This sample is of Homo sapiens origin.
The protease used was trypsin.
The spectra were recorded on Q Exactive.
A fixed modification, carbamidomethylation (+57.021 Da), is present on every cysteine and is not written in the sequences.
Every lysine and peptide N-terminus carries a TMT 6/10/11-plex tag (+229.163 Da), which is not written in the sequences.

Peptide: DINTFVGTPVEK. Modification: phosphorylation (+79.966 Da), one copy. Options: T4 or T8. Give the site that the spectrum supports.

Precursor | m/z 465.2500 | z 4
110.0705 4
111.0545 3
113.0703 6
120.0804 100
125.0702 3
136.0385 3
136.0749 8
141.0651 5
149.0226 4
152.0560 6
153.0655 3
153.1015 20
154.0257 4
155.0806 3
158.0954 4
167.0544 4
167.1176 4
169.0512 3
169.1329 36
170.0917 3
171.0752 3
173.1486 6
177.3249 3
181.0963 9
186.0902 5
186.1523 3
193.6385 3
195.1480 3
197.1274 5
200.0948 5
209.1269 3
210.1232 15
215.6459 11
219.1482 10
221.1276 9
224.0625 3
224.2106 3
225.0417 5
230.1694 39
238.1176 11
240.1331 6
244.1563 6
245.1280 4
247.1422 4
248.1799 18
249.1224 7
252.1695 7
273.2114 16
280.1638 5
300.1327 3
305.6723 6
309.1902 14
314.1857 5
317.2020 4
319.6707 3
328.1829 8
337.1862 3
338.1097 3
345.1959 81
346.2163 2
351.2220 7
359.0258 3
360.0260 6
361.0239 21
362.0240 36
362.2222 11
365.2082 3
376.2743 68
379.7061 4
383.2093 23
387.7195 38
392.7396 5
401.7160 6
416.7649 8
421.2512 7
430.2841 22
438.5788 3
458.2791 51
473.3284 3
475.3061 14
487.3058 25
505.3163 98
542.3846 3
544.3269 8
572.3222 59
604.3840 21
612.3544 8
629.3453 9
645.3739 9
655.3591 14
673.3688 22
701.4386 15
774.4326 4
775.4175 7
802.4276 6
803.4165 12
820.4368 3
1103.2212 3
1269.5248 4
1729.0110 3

T8 fits b4 at 673.3688 and b5 at 820.4368; the alternative, T4, fails to. The modification sits at T8, so the peptide is DINTFVGT[Phospho]PVEK.

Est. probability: 99%
Identified fragments:
imm. F: 120.0804
internal PV-28: 169.1329
internal PV: 197.1274
internal FV-28: 219.1482
internal TF-28: 221.1276
tag ion: 230.1694
y2-18^2: 244.1563
internal FV: 247.1422
internal TF: 249.1224
a1: 317.2020
internal VGT[Phospho]: 338.1097
b1: 345.1959
y4^2: 351.2220
y1: 376.2743
y5-98^2: 392.7396
y6-98^2: 421.2512
a2: 430.2841
b2: 458.2791
y2-18: 487.3058
y2: 505.3163
a3: 544.3269
b3: 572.3222
y3: 604.3840
a4: 645.3739
b4-18: 655.3591
b4: 673.3688
y4: 701.4386
b5-18: 802.4276
b5-17: 803.4165
b5: 820.4368